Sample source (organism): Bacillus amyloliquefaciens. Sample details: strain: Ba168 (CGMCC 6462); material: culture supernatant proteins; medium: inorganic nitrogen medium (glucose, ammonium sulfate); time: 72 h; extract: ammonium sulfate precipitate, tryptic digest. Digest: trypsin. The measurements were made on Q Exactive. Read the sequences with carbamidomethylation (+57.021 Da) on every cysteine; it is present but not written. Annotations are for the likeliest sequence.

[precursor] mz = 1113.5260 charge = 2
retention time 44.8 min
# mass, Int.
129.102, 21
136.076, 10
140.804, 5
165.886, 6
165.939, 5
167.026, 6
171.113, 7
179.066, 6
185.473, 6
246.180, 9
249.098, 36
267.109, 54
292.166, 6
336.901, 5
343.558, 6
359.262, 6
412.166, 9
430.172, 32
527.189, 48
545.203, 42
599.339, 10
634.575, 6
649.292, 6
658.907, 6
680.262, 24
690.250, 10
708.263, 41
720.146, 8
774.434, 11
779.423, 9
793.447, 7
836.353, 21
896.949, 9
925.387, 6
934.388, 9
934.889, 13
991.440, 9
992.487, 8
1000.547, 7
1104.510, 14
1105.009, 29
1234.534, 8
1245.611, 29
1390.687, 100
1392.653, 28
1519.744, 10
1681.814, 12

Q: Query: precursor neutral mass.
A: Computed: 2225.037 Da. Method: (m/z − 1.00728) × 2.

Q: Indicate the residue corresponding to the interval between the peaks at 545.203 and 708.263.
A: A residue mass of 163.063, that of tyrosine (Y), matches the observed gap of 163.060.

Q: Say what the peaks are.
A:
  246.180 y2
  359.262 y3
  774.434 y7
  1390.687 y13
  1681.814 y15
  267.109 b2
  430.172 b3
  545.203 b4
  708.263 b5
  836.353 b6
  1234.534 b10
  934.388 b16 2+
  129.102 y1-H2O
  599.339 y5-NH3
  249.098 b2-H2O
  412.166 b3-H2O
  527.189 b4-H2O
  690.250 b5-H2O
  925.387 b16-H2O 2+
  680.262 a5
  1104.510 precursor-H2O 2+
  1105.009 precursor-NH3 2+
  292.166 internal YK
  136.076 Imm-Y
  934.889 b16 2+ isotope

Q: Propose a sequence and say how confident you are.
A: EHYDYKPAETSMSAQELVK (confident)

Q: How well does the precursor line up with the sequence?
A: The deviation from the calculated m/z of 1113.5228 is +2.9 ppm.